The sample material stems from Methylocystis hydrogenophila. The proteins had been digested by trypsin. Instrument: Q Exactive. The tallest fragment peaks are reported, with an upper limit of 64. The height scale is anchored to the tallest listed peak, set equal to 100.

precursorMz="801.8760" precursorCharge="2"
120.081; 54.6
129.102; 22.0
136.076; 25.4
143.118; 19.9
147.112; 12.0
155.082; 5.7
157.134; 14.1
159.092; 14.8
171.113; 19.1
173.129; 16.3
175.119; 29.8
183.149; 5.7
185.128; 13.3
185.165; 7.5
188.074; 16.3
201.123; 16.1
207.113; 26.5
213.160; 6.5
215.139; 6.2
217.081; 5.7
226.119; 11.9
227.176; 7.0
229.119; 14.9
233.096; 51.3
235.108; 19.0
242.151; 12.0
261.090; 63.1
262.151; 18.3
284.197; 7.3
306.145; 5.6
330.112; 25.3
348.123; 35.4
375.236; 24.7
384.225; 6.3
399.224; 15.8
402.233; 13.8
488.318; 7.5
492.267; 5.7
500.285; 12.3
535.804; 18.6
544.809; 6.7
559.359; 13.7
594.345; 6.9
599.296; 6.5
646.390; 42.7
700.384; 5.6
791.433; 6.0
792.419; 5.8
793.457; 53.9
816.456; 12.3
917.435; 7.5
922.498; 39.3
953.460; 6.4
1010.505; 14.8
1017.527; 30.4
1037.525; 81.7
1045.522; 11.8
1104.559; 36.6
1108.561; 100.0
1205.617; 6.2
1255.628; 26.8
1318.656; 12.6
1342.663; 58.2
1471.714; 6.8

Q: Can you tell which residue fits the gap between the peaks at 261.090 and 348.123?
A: Gap: 87.033 | Match: serine (S) | Residue mass: 87.032

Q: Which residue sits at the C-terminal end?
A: Arginine [R].

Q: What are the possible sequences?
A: MESFADEFSAILSR (prob. 99%)

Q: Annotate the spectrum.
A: 120.081 -> immonium F, 157.134 -> AI-CO internal, 173.129 -> LS-CO internal, 175.119 -> y1, 185.128 -> AI internal, 201.123 -> LS internal, 207.113 -> SF-CO internal, 217.081 -> ES internal, 227.176 -> IL internal, 233.096 -> a2, 235.108 -> SF internal, 261.090 -> b2, 262.151 -> y2, 306.145 -> SFA internal, 330.112 -> b3-H2O, 348.123 -> b3, 375.236 -> y3, 488.318 -> y4, 559.359 -> y5, 646.390 -> y6, 793.457 -> y7, 922.498 -> y8, 1037.525 -> y9, 1108.561 -> y10, 1255.628 -> y11, 1342.663 -> y12, 1471.714 -> y13

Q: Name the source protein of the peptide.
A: Tol-Pal system protein TolQ (tolQ, A0A9W6GTQ8, Methylocystis echinoides), residues 220 to 233 (other genes whose proteins hold it: 1).

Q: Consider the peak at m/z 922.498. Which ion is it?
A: m/z 922.498: y8, the last 8 residues (EFSAILSR), charge 1+.